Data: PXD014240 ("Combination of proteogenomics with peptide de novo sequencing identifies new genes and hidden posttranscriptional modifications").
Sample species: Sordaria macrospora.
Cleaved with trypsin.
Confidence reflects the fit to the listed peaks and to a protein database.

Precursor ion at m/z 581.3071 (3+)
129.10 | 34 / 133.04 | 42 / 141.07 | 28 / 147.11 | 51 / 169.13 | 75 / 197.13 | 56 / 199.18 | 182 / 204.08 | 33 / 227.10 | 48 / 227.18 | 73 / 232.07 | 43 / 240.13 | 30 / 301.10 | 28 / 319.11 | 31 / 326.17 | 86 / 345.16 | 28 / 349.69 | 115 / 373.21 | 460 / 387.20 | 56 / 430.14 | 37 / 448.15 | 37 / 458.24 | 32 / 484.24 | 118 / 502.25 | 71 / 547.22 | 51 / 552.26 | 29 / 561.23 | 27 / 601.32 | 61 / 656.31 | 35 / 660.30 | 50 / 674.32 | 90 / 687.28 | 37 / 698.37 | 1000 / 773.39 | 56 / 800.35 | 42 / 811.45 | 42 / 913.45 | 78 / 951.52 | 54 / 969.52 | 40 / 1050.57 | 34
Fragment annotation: 698.37 is y6, 373.21 is y3, 199.18 is a2, 484.24 is y4-18, 349.69 is y6(2+), 674.32 is b6, 326.17 is int(PVE), 913.45 is b9-18, 169.13 is int(PV-28), 227.18 is b2, 502.25 is y4, 601.32 is y5, 387.20 is b3, 773.39 is b7, 197.13 is int(PV), 951.52 is y9-18, 147.11 is y1, 227.10 is int(EP), 232.07 is int(C[Carbamidomethyl]A), 133.04 is imm C(cam), 811.45 is y7, 969.52 is y9, 448.15 is int(C[Carbamidomethyl]ASE), 656.31 is b6-18, 129.10 is y1-18, 1050.57 is y10-18, 204.08 is int(C[Carbamidomethyl]A-28), 458.24 is b4, 319.11 is int(C[Carbamidomethyl]AS), 552.26 is int(PVEPE), 301.10 is int(C[Carbamidomethyl]AS-18), 345.16 is int(IC[Carbamidomethyl]A)
Putative peptide: IIC[Carbamidomethyl]ASEVGTIPVEPEK
Confidence: 99%
Other possibilities: none
Calculated monoisotopic mass: 1740.8968 Da
Error: +1.5 ppm
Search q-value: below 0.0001
Source protein: Glutamate synthase [NADH] (SMACR_02431, A0A8S8ZNE8)
Location: 430-445
Species: Sordaria macrospora
Order not shown by the fragments: S5-E6, G8-T9, P14-E15